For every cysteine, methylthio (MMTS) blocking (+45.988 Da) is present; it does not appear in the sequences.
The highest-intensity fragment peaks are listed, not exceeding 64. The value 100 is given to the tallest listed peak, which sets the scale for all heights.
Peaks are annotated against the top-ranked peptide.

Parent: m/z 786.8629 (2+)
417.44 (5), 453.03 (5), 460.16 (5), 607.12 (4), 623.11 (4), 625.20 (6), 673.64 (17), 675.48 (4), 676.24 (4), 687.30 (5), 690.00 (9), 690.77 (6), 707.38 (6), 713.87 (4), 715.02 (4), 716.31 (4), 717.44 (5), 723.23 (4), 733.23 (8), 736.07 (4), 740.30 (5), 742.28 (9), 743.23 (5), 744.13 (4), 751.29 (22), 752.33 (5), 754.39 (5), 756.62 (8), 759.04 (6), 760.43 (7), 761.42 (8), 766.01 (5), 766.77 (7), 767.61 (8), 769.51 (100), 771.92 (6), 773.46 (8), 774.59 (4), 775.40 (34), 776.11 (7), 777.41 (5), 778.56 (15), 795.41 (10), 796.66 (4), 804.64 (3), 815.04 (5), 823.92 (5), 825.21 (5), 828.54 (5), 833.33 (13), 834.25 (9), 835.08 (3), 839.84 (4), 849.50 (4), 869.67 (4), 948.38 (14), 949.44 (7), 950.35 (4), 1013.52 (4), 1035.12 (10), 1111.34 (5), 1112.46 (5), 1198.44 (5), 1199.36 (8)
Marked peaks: 623.11 (y5), 625.20 (b6), 673.64 (y11++), 740.30 (b7), 833.33 (y7), 834.25 (y7 isotope), 948.38 (y8), 949.44 (y8 isotope), 1111.34 (y9), 1112.46 (y9 isotope), 1198.44 (y10)
Putative peptide: GAVFSYDPIGCIER, probability 99%
Mods: only the fixed ones
Chemical formula: C69H105N17O21S2
Calculated monoisotopic mass: 1571.7112 Da
Error: +0.0 ppm
Intensity explained: 17%
Protein match: Proteasome subunit beta type-1 (pbs-6, P34286)
Position in protein: 162-175
Taxon: Caenorhabditis elegans
Measured neutral mass: 1571.711 Da
Order not shown by the fragments: G1-V3, P8-I9, G10-R14

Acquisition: The study covers Caenorhabditis elegans and Homo sapiens. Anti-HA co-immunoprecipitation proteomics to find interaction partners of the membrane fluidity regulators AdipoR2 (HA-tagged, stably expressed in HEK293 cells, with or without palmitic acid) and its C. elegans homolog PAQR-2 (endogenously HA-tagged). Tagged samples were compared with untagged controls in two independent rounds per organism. The sample: material: whole worms; extract: anti-HA immunoprecipitate; method: Orbitrap Fusion, CID ion trap. Proteolytic enzyme: trypsin. Fragmentation = CID. The fragment scans are low resolution (about ±0.5 m/z).